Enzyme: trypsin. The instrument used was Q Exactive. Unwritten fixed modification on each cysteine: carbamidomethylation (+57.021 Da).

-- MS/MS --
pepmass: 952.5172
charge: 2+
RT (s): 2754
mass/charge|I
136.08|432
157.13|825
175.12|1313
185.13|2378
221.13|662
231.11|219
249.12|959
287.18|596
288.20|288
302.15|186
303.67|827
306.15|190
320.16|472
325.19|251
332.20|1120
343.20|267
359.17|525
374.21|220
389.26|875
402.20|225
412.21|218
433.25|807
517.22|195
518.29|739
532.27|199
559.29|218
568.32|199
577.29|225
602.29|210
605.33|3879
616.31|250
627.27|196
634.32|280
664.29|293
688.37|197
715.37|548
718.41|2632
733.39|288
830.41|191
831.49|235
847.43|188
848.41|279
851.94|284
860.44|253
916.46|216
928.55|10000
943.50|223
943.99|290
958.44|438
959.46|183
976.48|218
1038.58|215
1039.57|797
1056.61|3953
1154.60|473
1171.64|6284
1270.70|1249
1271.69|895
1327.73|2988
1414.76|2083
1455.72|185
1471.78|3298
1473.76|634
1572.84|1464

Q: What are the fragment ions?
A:
a2 157.13
y1 175.12
b2 185.13
int FT-28 221.13
int FT-18 231.11
int FT 249.12
y2 288.20
int AFT-18 302.15
int FTG 306.15
int AFT 320.16
b3 332.20
y3 389.26
b4 433.25
y4 518.29
b6-18 559.29
y5 605.33
b7-18 616.31
b7 634.32
y6 718.41
b8 733.39
b9-18 830.41
y7 831.49
b9 848.41
y16-17(2+) 851.94
y8 928.55
precursor-18(2+) 943.50
b10 976.48
y9-17 1039.57
y9 1056.61
y10-17 1154.60
y10 1171.64
y11 1270.70
y12 1327.73
y13 1414.76
y14 1471.78
y15 1572.84

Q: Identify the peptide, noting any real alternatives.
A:
1. LAFTGSGVDQPILSETIR (confidence 0.99)

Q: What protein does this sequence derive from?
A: Cell division ATP-binding protein FtsE (DM43_2879, A0AA88Z449, Burkholderia cepacia), residues 271 to 288 (other genes whose proteins hold it: 12).

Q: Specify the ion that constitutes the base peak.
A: Peak m/z 928.55 -> y8: the last 8 residues (PILSETIR), charge 1+.